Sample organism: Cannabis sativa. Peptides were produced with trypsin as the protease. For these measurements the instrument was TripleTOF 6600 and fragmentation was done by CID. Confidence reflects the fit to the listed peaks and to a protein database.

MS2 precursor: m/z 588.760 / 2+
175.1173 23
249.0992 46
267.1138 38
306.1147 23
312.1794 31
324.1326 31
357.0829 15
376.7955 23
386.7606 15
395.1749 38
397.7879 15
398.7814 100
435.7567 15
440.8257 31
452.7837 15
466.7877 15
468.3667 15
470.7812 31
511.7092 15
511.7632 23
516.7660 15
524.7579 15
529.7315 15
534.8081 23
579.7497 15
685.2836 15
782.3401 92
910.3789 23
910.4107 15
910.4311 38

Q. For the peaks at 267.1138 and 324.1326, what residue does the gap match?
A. It works out to 57.0188, which fits glycine (G) (residue mass 57.0215).

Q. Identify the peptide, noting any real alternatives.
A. EHGAPEDEHR - 99%

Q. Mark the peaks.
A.
y1 175.1173
y2 312.1794
y5 685.2836
y6 782.3401
y8 910.4107
b2 267.1138
b3 324.1326
b4 395.1749
b2-H2O 249.0992
b3-H2O 306.1147
p-H2O++ 579.7497